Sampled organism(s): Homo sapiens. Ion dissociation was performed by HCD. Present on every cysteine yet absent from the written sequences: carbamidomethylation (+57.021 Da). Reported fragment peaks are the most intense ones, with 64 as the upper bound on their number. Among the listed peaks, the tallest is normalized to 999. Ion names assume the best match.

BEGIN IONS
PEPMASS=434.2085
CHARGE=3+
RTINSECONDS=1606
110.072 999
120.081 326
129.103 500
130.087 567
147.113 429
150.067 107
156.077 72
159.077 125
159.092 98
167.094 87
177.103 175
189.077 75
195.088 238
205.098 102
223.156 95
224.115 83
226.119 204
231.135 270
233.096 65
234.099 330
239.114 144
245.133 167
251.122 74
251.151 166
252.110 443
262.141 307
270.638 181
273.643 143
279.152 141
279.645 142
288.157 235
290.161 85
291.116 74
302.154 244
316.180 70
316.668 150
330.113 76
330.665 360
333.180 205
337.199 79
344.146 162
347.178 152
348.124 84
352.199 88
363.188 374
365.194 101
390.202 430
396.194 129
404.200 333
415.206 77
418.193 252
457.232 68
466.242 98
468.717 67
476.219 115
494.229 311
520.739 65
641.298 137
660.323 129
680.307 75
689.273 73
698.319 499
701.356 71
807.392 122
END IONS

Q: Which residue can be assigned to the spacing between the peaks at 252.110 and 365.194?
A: Taking the difference yields 113.084, in agreement with leucine or isoleucine (L/I), residue mass 113.084.

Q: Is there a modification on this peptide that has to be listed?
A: Nope.

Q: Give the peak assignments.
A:
y1 +K: 147.113
y2 +D: 262.141
y3 +T: 363.188
y4 +M: 494.229
y5 +F: 641.298
y6 +G: 698.319
y7++ +H: 418.193
y8++ +T: 468.717
y10+++ +HL: 396.194
b3 +GGH: 252.110
b4 +L: 365.194
b5 +T: 466.242
b6++ +H: 302.154
b7 +G: 660.323
b7++: 330.665
b8 +F: 807.392
b8++: 404.200
y1-H2O: 129.103
y1-NH3: 130.087
y4-H2O: 476.219
y6-H2O: 680.307
b3-H2O: 234.099
a3: 224.115
a4: 337.199
int GH-CO: 167.094
int GF-CO: 177.103
int GH: 195.088
int GF: 205.098
int HL-CO: 223.156
int MT: 233.096
int TH: 239.114
int HL: 251.151
int MTD-H2O: 330.113
int MTD: 348.124
int HLT: 352.199
immonium H: 110.072
immonium F: 120.081

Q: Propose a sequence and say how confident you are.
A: GGHLTHGFMTDK
Posterior probability: 0.99
Other possibilities: none close